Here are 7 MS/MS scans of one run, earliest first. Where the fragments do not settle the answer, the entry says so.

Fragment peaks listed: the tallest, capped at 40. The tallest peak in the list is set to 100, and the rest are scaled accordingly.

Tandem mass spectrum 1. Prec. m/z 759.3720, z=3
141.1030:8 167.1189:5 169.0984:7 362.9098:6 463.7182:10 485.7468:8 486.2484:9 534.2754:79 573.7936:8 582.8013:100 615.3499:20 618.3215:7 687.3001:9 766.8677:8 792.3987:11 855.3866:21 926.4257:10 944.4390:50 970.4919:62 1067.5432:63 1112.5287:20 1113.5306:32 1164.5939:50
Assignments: 615.3499 is y5 | 970.4919 is y8 +PEE | 485.7468 is y8^2+ | 1067.5432 is y9 +P | 534.2754 is y9^2+ | 1164.5939 is y10 +P | 582.8013 is y10^2+ | 618.3215 is y11^2+ +A | 687.3001 is b5 | 944.4390 is b8 +VSA | 1112.5287 is b10 +PA | 766.8677 is b14^2+ | 573.7936 is y10-H2O^2+ | 855.3866 is b7-H2O | 926.4257 is b8-H2O | 463.7182 is b8-H2O^2+ | 141.1030 is internal AP-CO | 169.0984 is internal AP | 486.2484 is y8^2+ isotope
Peptide: (+57.02)-KEENEVSAPAPPPEEPNKEK
Estimated probability: 35%
Could also be: anything else [65%]

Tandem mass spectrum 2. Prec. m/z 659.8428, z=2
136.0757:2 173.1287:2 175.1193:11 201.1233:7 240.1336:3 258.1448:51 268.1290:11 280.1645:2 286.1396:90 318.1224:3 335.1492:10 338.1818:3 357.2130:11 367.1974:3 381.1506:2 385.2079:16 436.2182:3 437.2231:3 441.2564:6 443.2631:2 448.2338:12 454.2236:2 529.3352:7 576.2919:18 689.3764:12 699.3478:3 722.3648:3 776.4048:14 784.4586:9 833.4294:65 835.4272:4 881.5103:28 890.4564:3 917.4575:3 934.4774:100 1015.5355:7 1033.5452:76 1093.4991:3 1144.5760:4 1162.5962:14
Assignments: 175.1193 is y1 +R | 335.1492 is y2 +C(+57.02) | 448.2338 is y3 +L | 576.2919 is y4 +Q | 689.3764 is y5 +I | 776.4048 is y6 +S | 833.4294 is y7 +G | 934.4774 is y8 +T | 1033.5452 is y9 +V | 1162.5962 is y10 +E | 286.1396 is b2 +K(+27.99)E | 385.2079 is b3 +V | 1144.5760 is b10 | 318.1224 is y2-NH3 | 917.4575 is y8-NH3 | 1015.5355 is y9-H2O | 268.1290 is b2-H2O | 367.1974 is b3-H2O | 258.1448 is a2 | 357.2130 is a3 | 173.1287 is internal VT-CO | 201.1233 is internal VT
Peptide: K(+27.99)EVTGSIQLC(+57.02)R
Estimated probability: 85%
Could also be: anything else [15%]
Mods: formylation on K1 and carbamidomethylation on C10 | Elemental formula: C54H95N17O19S | Calculated monoisotopic mass: 1317.6711 Da | Cleavages seen: 10 of 10 | Source protein: Sarcoplasmic/endoplasmic reticulum calcium ATPase 1 (Atp2a1, Q8R429)

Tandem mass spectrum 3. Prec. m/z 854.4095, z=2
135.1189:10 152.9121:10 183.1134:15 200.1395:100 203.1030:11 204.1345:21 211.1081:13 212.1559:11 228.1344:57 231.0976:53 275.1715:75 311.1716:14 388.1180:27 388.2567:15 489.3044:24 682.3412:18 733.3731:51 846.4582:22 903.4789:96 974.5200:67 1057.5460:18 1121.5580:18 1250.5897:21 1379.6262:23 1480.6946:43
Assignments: none made
Peptide: unknown

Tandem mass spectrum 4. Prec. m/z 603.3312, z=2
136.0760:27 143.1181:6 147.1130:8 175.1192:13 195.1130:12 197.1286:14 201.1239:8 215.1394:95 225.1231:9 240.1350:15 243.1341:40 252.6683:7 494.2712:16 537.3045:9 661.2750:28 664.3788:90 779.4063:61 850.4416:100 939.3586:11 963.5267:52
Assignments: 175.1192 is y1 +R | 494.2712 is y3 +K(+27.99)Y | 664.3788 is y5 +GL | 779.4063 is y6 +D | 850.4416 is y7 +A | 963.5267 is y8 +I | 243.1341 is b2 +EI | 225.1231 is b2-H2O | 215.1394 is a2 | 136.0760 is Y immonium
Peptide: EIIADGLK(+27.99)YR
Estimated probability: 90%
Could also be: -
Mods: formylation on K8 | Elemental formula: C54H88N14O17 | Calculated monoisotopic mass: 1204.6452 Da | Cleavages seen: 6 of 9 | Source protein: Titin (Ttn, A2ASS6)

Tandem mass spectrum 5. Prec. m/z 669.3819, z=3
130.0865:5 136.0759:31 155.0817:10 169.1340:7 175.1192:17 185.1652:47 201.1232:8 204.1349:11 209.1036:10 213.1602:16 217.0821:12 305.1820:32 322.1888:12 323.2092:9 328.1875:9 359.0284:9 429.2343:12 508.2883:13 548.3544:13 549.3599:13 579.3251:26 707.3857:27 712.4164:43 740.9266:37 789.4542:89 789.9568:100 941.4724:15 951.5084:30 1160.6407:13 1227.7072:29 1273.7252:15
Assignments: none made
Peptide: unknown

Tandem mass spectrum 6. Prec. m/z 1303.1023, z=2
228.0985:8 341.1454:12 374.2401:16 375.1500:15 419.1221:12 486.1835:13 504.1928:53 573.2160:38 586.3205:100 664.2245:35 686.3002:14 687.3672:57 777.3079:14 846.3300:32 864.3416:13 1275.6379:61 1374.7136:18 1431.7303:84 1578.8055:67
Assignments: 374.2401 is y3 +QVK | 586.3205 is y5 +PD | 687.3672 is y6 +T | 1275.6379 is y12 | 1374.7136 is y13 +V | 1431.7303 is y14 +G | 1578.8055 is y15 +F | 375.1500 is b3 +(+57.02)-STE | 504.1928 is b4 +E | 664.2245 is b5 +C(+57.02) | 777.3079 is b6 +L | 864.3416 is b7 +S | 228.0985 is b2-H2O | 486.1835 is b4-H2O | 846.3300 is b7-H2O | 341.1454 is internal PDQ | 419.1221 is internal EEC(+57.02)
Peptide: (+57.02)-STEEC(+57.02)LSYFGVSETTGLTPDQVK
Estimated probability: 75%
Could also be: anything else [25%]

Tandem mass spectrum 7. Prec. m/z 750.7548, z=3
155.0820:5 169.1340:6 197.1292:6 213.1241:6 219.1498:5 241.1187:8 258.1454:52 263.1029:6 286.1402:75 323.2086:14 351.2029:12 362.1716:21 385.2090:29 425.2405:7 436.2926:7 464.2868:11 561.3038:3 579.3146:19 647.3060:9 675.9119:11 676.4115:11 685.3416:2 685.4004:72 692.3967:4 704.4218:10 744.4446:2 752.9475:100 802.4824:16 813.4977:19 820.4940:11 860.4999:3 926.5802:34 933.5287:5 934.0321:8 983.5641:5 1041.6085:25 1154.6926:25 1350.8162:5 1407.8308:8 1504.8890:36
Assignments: 685.4004 is y6 | 813.4977 is y7 +K | 926.5802 is y8 +L | 1041.6085 is y9 +D | 1154.6926 is y10 +L | 1350.8162 is y12 +PV | 675.9119 is y12^2+ | 1407.8308 is y13 +G | 704.4218 is y13^2+ | 1504.8890 is y14 +P | 752.9475 is y14^2+ | 802.4824 is y15^2+ +V | 933.5287 is y17^2+ +FD | 286.1402 is b2 +(+57.02)-VE | 385.2090 is b3 +V | 647.3060 is b5 +FD | 258.1454 is a2 | 155.0820 is internal PG | 169.1340 is internal VP-CO | 197.1292 is internal VP | 263.1029 is internal FD | 351.2029 is internal VPGP | 362.1716 is internal VFD | 425.2405 is internal PVLD | 464.2868 is internal PGPVL | 579.3146 is internal PGPVLD | 676.4115 is y12^2+ isotope | 934.0321 is y17^2+ isotope
Peptide: (+57.02)-VEVFDVPGPVLDLKPVVTNR
Estimated probability: 60%
Could also be: VE(+57.02)VFDVPGPVLDLKPVVTNR [10%]; anything else [30%]

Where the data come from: Sampled organism(s): Mus musculus. The sample: material: soleus muscle fiber sarcoplasm, laser-microdissected; extract: tryptic digest. Peptides were generated by digestion with trypsin. Data acquired on Q Exactive.